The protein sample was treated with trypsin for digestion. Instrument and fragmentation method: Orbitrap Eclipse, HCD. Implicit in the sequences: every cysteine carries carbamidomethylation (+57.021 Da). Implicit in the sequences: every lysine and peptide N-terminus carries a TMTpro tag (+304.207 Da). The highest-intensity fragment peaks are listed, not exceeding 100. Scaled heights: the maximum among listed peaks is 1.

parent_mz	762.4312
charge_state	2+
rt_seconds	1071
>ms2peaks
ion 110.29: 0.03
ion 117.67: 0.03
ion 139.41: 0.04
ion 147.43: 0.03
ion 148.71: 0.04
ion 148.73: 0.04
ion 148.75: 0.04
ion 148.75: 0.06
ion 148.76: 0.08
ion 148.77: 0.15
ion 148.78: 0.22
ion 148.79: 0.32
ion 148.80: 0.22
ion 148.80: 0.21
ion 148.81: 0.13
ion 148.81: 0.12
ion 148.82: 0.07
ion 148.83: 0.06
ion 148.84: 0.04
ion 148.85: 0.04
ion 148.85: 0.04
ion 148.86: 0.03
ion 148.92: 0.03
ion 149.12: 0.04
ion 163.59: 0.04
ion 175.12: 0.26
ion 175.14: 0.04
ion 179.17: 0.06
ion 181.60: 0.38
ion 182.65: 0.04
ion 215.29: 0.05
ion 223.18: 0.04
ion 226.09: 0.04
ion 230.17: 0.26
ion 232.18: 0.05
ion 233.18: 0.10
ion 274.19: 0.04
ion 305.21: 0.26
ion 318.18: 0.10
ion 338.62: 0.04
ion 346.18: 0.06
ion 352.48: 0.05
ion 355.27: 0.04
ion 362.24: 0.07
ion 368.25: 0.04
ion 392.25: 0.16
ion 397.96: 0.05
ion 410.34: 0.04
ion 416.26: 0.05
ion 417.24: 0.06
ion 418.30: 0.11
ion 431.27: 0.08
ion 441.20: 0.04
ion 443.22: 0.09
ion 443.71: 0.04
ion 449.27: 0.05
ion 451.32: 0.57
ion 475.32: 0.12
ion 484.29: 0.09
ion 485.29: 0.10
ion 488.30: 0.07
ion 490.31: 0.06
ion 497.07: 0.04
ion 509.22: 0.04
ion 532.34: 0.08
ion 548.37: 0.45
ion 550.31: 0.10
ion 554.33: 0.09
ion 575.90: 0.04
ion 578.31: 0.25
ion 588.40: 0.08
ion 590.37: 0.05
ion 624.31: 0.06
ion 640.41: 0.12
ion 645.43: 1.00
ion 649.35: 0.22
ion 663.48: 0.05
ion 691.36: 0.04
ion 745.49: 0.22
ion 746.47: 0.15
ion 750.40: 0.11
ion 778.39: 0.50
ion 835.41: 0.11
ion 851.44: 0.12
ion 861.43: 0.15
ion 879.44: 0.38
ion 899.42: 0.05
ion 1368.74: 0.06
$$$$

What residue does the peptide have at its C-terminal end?
K (lysine).

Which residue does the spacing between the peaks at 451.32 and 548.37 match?
That is a gap of 97.05, so it matches proline (P) (residue mass 97.05).

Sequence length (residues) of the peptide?
The peptide is 9 residues long.

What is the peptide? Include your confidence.
1) SGEAETPPK, firm, 99%

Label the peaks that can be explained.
{"y3": 645.43, "y1": 451.32, "b5": 778.39, "y2": 548.37, "b6": 879.44, "tag ion": 305.21, "b3": 578.31, "b4": 649.35, "b1": 392.25, "b6-H2O": 861.43, "y4": 746.47, "a6": 851.44, "a5": 750.40, "a3": 550.31, "b2": 449.27}

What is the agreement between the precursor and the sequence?
Calculated m/z: 762.4317; error: -0.6 ppm.

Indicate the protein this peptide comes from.
BAG family molecular chaperone regulator 3 (Bag3, Q9JLV1), residues 415 to 423.